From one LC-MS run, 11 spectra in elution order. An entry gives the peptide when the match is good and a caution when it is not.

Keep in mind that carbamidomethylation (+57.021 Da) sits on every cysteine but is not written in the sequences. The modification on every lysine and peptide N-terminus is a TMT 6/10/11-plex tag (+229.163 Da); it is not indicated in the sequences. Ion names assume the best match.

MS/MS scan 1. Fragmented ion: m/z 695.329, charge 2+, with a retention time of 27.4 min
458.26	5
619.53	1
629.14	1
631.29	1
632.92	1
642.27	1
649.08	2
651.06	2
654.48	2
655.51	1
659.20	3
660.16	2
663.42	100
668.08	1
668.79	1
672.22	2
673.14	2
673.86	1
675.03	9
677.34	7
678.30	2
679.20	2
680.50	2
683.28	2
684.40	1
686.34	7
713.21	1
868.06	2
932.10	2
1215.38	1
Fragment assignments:
- prec-H2O++, 686.34
- b2, 458.26
Proposed peptide: LDGSM(ox)SYSER, weak, 60%

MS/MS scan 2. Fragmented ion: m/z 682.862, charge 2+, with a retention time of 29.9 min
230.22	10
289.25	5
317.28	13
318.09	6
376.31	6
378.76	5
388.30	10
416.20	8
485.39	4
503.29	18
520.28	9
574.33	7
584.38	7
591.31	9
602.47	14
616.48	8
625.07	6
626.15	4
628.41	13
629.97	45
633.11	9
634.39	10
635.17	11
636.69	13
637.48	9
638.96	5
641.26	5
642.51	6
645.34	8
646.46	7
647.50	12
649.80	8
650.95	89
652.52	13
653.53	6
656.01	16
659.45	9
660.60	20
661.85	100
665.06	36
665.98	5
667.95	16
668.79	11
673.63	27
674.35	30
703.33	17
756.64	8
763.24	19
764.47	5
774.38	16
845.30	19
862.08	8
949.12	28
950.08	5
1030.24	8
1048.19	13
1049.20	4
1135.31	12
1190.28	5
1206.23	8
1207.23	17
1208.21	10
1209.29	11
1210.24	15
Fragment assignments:
- y6, 661.85
- y9, 949.12
- prec-H2O++, 673.63
- b7 or y8-NH3, 845.30
- y7, 763.24
- b3, 503.29
- b5, 703.33
- b6, 774.38
- b4, 602.47
- b1, 317.28
- y10, 1048.19
- a2, 388.30
- y5, 591.31
- y4, 520.28
- b2, 416.20
- y8, 862.08
- a4, 574.33
- b4-H2O, 584.38
- y9 isotope, 950.08
- a1, 289.25
- b3-H2O, 485.39
- y10 isotope, 1049.20
Proposed peptide: SVSVTAAGQCR, very strong, 99%

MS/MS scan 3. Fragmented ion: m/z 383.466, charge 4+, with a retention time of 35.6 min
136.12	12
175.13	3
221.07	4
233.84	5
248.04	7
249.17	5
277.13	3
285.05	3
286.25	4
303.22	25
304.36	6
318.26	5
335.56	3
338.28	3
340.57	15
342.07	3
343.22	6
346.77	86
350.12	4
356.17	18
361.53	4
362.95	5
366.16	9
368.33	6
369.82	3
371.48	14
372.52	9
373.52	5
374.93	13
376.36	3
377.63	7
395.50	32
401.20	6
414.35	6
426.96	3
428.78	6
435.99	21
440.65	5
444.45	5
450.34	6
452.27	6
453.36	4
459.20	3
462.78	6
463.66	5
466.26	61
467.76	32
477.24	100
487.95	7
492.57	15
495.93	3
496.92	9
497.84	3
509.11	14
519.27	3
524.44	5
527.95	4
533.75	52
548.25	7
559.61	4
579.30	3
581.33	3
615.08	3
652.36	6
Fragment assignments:
- b6++, 477.24
- y3, 466.26
- b7++, 533.75
- b5++, 395.50
- b6-H2O++, 467.76
- y2, 303.22
- b7+++, 356.17
- y7++, 509.11
- y5++, 371.48
- immonium Y, 136.12
- b2, 414.35
- b4, 652.36
- b1, 343.22
- y1, 175.13
- y4, 579.30
Proposed peptide: LATHHYLYQR, very strong, 99%

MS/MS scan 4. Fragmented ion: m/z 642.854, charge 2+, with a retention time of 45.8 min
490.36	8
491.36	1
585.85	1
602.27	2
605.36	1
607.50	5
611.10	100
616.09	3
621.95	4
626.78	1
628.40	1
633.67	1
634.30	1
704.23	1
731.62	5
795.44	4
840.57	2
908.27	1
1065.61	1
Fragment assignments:
- y2, 490.36
- b5, 795.44
- y3, 605.36
- y2 isotope, 491.36
Proposed peptide: M(ox)GFVDNK, strong, 90%

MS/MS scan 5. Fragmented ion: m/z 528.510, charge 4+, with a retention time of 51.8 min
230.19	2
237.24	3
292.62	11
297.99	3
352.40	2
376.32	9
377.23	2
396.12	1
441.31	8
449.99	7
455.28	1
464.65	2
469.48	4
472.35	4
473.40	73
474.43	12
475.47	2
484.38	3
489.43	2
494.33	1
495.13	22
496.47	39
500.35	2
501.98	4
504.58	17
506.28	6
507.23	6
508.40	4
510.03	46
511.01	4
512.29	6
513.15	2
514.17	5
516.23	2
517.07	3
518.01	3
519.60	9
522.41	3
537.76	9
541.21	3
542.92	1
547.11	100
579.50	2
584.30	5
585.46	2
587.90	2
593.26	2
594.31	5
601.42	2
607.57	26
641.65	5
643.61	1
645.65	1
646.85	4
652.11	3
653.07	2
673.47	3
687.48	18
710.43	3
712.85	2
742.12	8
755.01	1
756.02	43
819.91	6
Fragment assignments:
- b10+++, 547.11
- y2, 473.40
- b9++, 756.02
- b7++, 607.57
- b8++, 687.48
- b9+++, 504.58
- y2 isotope, 474.43
- y1, 376.32
- b10++, 819.91
- y7++, 587.90
- y1 isotope, 377.23
Proposed peptide: CDRFEFECHQPK, very strong, 99%

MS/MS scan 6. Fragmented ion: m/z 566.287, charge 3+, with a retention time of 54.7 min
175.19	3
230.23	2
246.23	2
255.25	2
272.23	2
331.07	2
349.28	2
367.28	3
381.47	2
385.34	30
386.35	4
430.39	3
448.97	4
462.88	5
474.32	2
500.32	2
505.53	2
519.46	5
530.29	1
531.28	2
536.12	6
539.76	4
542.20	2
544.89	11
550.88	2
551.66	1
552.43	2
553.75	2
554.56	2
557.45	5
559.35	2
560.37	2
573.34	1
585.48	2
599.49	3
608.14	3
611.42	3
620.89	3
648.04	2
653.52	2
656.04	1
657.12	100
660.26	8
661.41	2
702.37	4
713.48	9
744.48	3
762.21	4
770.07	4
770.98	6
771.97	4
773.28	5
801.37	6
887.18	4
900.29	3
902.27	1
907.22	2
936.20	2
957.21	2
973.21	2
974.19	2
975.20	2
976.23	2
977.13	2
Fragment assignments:
- b8++, 657.12
- y3, 385.34
- b9++, 713.48
- y5, 660.26
- y6, 773.28
- b6++, 519.46
- b5++, 462.88
- b7++, 599.49
- y1, 175.19
- y3-H2O, 367.28
- y2, 272.23
- y4, 500.32
- y5 isotope, 661.41
Proposed peptide: RQSCYLCDLPR, very strong, 99%

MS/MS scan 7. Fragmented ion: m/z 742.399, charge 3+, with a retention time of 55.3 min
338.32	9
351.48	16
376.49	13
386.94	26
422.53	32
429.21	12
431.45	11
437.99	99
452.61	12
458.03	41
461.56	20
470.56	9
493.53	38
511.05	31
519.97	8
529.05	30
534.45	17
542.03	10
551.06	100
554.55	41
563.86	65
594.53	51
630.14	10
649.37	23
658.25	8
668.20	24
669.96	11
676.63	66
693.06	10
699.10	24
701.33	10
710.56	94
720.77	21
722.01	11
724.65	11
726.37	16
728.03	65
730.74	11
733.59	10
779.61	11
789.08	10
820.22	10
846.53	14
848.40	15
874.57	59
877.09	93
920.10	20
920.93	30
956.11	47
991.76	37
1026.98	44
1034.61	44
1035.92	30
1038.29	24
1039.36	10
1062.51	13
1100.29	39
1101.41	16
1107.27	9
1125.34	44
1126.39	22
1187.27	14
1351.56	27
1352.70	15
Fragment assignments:
- y8++, 551.06
- b11++, 676.63
- y6, 874.57
- y9++, 594.53
- b9, 1125.34
- y8, 1100.29
- b11, 1351.56
- b8, 1038.29
- b4, 668.20
- y4, 649.37
- b9 isotope, 1126.39
- y8 isotope, 1101.41
- b11 isotope, 1352.70
- b14++, 846.53
- y9, 1187.27
- y2-H2O, 429.21
- y13++ or b13-H2O++, 779.61
- b12++, 724.65
- y12++, 730.74
- b8 isotope, 1039.36
- b13++, 789.08
- b8++, 519.97
Proposed peptide: HLSTPSSVSPEPQDSAK, very strong, 99%

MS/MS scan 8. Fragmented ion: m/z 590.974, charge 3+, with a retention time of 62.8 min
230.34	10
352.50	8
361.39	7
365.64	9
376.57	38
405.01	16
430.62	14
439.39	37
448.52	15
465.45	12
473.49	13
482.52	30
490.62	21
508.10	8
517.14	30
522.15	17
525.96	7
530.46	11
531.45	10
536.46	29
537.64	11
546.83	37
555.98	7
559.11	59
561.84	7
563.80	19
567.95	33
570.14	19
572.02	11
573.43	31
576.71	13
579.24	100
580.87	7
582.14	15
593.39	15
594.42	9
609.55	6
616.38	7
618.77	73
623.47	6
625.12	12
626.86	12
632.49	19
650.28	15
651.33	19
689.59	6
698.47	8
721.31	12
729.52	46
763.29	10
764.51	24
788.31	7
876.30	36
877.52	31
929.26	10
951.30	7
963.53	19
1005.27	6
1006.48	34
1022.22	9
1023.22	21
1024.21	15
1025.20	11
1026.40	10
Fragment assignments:
- b9++, 618.77
- b4, 729.52
- y1, 376.57
- b6++, 482.52
- y2, 536.46
- b6, 963.53
- y7++, 522.15
- y5++, 405.01
- y6++, 448.52
- y3, 593.39
- b6-H2O++, 473.49
- y4, 721.31
- y2 isotope, 537.64
- b8-H2O++, 580.87
- b3, 616.38
- y4++, 361.39
- b7++, 525.96
- b10-H2O++, 689.59
- b9-H2O++, 609.55
Proposed peptide: EEQLFSSQGCK, very strong, 99%

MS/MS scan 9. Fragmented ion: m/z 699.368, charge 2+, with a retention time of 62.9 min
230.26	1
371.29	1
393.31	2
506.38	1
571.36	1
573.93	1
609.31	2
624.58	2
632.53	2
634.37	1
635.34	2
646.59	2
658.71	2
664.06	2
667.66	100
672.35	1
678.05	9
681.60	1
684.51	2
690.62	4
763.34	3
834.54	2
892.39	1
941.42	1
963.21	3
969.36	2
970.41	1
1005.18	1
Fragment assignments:
- prec-H2O++, 690.62
- b4, 763.34
Proposed peptide: YIQEAEM(ox)LR, strong, 90%

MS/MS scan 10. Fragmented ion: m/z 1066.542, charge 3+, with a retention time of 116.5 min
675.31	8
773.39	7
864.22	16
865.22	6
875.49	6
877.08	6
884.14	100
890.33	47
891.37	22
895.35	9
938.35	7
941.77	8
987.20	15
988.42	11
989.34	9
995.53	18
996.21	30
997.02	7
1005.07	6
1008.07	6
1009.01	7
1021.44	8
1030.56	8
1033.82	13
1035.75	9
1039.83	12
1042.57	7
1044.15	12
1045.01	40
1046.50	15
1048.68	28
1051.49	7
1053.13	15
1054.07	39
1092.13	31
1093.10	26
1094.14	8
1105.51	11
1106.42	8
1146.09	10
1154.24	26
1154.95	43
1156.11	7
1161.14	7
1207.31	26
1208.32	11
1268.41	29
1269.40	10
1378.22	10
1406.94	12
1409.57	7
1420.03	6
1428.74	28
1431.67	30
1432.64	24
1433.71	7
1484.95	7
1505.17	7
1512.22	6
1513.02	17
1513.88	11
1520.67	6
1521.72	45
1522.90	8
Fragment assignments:
- y14++, 884.14
- y8, 890.33
- b18++, 1154.95
- y10, 1092.13
- b15++, 996.21
- b12, 1431.67
- y11, 1207.31
- y10 isotope, 1093.10
- b12 isotope, 1432.64
- y8 isotope, 891.37
- y17++, 1033.82
- y11 isotope, 1208.32
- y19++, 1105.51
- b13++, 895.35
- y13, 1409.57
- b5, 773.39
- b14++, 938.35
- b25++, 1512.22
Proposed peptide: LTSNQSQGSALDKSDDSDSSLSEVLR, strong, 90%

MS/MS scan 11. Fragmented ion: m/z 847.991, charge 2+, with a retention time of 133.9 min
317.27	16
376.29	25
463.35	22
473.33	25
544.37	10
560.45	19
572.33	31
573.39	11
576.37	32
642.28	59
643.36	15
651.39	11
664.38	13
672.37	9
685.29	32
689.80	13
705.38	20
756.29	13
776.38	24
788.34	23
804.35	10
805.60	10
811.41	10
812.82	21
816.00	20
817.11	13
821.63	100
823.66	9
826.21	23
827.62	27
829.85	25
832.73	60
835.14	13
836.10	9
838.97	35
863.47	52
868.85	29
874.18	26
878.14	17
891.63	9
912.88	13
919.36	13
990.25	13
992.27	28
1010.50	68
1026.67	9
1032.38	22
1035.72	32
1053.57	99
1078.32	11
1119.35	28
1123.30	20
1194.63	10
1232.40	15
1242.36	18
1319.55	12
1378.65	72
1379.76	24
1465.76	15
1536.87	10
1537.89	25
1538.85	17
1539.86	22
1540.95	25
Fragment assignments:
- y11, 1378.65
- y7, 1010.50
- b6, 832.73
- y6, 863.47
- prec-H2O++, 838.97
- y3, 576.37
- b5, 685.29
- b4, 572.33
- b9, 1119.35
- a3, 473.33
- y1, 376.29
- y5, 776.38
- y11 isotope, 1379.76
- y2, 463.35
- y4, 705.38
- b1, 317.27
- b7, 919.36
- y11++, 689.80
- b11, 1319.55
- b4 isotope, 573.39
- a4, 544.37
- y9, 1194.63
Proposed peptide: SPSAIFSAELSK, very strong, 99%

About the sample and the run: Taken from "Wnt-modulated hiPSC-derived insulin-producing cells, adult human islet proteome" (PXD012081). organism=Homo sapiens. The study tests whether modulating Wnt signalling (WNT3A, WNT4, WNT5A, WNT5B, WNT5A plus WNT5B, or the tankyrase inhibitor G007-LK) helps hiPSC-derived stage 7 insulin-producing cells mature toward adult human islets. Cells from three hiPSC lines at stages S6, S7 day 7, S7 day 14 and Wnt-modulated S7 cells, together with pooled adult human islets, were compared by TMT 11-plex global proteomics. Each LC-MS run is one basic-pH fraction of a multiplexed pool, so each run holds all conditions. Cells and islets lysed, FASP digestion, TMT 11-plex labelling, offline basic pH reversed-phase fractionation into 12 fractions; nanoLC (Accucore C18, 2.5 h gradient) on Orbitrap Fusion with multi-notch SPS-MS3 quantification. Sample conditions: run type: fraction series; material: hiPSC-derived pancreatic endocrine cells and adult pancreatic islets (mixed in TMT pool); extract: basic pH reversed-phase peptide fraction. Enzymatic digestion was performed using trypsin. Instrument: Orbitrap Fusion; fragmentation: CID. The fragment scans are low resolution (about ±0.5 m/z).